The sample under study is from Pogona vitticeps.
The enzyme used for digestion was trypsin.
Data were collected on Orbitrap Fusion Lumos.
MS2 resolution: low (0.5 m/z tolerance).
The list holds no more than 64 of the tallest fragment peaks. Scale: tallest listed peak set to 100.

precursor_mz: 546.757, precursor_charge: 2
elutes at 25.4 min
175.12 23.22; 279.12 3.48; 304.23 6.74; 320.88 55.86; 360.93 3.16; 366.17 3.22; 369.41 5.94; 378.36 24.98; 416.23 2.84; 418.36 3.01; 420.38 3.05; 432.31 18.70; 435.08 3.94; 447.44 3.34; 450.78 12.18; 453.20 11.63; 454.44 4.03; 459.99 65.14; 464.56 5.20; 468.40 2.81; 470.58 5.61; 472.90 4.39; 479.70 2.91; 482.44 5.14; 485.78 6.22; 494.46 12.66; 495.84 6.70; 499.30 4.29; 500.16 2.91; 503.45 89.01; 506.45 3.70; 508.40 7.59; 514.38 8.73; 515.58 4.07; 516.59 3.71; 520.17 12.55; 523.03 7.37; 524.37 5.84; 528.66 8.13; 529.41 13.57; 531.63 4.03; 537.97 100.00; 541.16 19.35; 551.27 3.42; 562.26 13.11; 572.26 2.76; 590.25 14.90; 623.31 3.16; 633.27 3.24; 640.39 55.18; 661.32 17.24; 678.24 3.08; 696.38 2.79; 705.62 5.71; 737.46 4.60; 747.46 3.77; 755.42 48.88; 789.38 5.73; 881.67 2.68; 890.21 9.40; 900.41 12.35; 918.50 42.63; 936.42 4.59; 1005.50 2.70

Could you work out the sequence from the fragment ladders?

Since the precursor at m/z 546.757 has charge 2+, its neutral mass is 1091.499 Da.

Starting from water plus a proton (19.018), the y series reads from the C-terminus:
y2 304.23: +285.21 = a gap consistent with E + R, or V + W
y3 432.31: +128.08 = K/Q
y5 640.39: +208.08 = a gap consistent with A + H
y6 755.42: +115.03 = D
y7 918.50: +163.08 = Y
y8 1005.50: +87.00 = S
The last y ion falls 87.01 short of MH+, which corresponds to S

For the b series, read from the N-terminus and start from a proton (1.007):
b? 453.20: +452.19 = a gap that this step does not resolve
b? 590.25: +137.05 = H
b? 661.32: +71.07 = A
b? 789.38: +128.06 = K/Q
From the final b ion to the whole peptide (MH+ minus water): 285.12 = a gap consistent with E + R, or V + W

Sequence with mass gaps: SSYDHA(K/Q){285.21}.

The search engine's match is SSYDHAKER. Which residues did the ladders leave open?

The gap of 285.21 is ER, calculated 285.144.
Whole peptide: calculated 1091.500 Da, measured 1091.499.

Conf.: very strong, 99%
Fragment ions:
- 304.23: y2
- 432.31: y3
- 640.39: y5
- 320.88: y5++
- 755.42: y6
- 378.36: y6++
- 918.50: y7
- 1005.50: y8
- 453.20: b4
- 590.25: b5
- 661.32: b6
- 789.38: b7
- 623.31: y5-NH3
- 737.46: y6-H2O
- 494.46: y8-H2O++
- 572.26: b5-H2O
- 900.41: b8-H2O
- 562.26: a5
- 633.27: a6
- 175.12: b2 or y1
- 450.78: y7-H2O++ or b8-H2O++
- 459.99: y7++ or b8++
- 503.45: y4 or y8++
- 537.97: precursor-H2O++